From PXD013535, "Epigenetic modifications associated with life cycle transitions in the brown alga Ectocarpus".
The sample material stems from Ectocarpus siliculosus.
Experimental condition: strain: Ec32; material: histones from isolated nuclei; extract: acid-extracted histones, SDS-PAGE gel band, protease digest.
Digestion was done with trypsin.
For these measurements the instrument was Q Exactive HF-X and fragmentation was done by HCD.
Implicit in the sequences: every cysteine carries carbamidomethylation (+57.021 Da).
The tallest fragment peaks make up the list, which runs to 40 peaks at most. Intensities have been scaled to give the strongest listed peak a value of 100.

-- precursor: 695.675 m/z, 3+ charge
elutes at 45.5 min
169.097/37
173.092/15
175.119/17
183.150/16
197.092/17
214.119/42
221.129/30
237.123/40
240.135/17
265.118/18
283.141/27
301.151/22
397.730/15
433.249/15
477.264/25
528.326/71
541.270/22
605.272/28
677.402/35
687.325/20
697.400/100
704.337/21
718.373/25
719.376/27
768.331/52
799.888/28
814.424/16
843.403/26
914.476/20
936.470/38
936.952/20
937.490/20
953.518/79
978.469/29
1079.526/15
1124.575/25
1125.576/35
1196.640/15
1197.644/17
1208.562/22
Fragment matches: 175.119 -> y1, 605.272 -> y5, 768.331 -> y6, 978.469 -> y8, 1079.526 -> y9, 1208.562 -> y10, 799.888 -> y14^2, 843.403 -> y15^2, 214.119 -> b2, 301.151 -> b3, 541.270 -> y5-64, 704.337 -> y6-64, 914.476 -> y8-64, 197.092 -> b2-17, 283.141 -> b3-18
Top candidate: VNSVSPGHVETPIYGEM[+15.9949]PR, probability 0.99
Calculated monoisotopic mass: 2083.9997 Da; Bond coverage: 10 of 18; Organism: Ectocarpus siliculosus; Observed mass: 2084.003 Da
Apparently also in the isolation window: LRELGQPAATSAATDVATAPAAADPQRK [z=4] - 528.326 -> y4, 697.400 -> b6, 953.518 -> y9, 1196.640 -> y12